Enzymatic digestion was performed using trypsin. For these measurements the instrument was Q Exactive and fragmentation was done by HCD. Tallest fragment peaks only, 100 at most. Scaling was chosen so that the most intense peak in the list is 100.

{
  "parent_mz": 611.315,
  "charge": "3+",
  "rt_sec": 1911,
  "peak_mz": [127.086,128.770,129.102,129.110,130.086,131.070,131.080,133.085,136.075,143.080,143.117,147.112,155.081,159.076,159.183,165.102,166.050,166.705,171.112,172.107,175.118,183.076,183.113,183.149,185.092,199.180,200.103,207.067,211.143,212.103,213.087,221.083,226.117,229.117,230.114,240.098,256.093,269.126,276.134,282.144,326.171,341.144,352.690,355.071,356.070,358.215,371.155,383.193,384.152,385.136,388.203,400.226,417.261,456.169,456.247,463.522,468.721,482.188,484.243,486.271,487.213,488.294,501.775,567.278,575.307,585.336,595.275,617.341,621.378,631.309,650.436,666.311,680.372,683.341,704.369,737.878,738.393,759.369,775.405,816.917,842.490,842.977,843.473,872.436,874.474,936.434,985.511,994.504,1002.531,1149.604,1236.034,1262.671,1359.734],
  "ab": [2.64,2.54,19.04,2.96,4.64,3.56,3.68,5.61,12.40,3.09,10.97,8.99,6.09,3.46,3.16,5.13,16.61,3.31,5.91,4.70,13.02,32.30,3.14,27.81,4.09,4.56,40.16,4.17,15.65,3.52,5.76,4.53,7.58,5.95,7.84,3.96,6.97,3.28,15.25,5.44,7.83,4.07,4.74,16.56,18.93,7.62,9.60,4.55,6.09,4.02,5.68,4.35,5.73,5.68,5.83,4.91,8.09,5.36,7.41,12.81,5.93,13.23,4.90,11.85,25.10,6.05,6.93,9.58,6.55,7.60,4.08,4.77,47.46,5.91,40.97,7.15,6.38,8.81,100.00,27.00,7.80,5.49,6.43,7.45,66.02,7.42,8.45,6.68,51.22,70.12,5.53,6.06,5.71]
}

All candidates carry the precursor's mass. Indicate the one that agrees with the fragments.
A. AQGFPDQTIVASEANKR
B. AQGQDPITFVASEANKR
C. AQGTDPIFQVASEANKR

Candidate C: AQGTDPIFQVASEANKR.

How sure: firm
Peak annotations:
mz,ion
175.118,y1
417.261,y3
488.294,y4
617.341,y5
704.369,y6
352.690,y6^2+
775.405,y7
388.203,y7^2+
874.474,y8
1002.531,y9
501.775,y9^2+
1149.604,y10
575.307,y10^2+
1262.671,y11
1359.734,y12
680.372,y12^2+
737.878,y13^2+
816.917,y15^2+
200.103,b2
683.341,b7
400.226,y3-NH3
985.511,y9-NH3
872.436,y16-NH3^2+
183.076,b2-NH3
240.098,b3-NH3
341.144,b4-NH3
456.169,b5-NH3
666.311,b7-NH3
172.107,a2
131.080,internal GT-CO
143.117,internal VA-CO
159.076,internal GT
171.112,internal VA
183.149,internal PI-CO
185.092,internal DP-CO
211.143,internal PI
213.087,internal DP
276.134,internal FQ
326.171,internal DPI
358.215,internal PIF
371.155,internal GTDP
486.271,internal PIFQ
585.336,internal PIFQV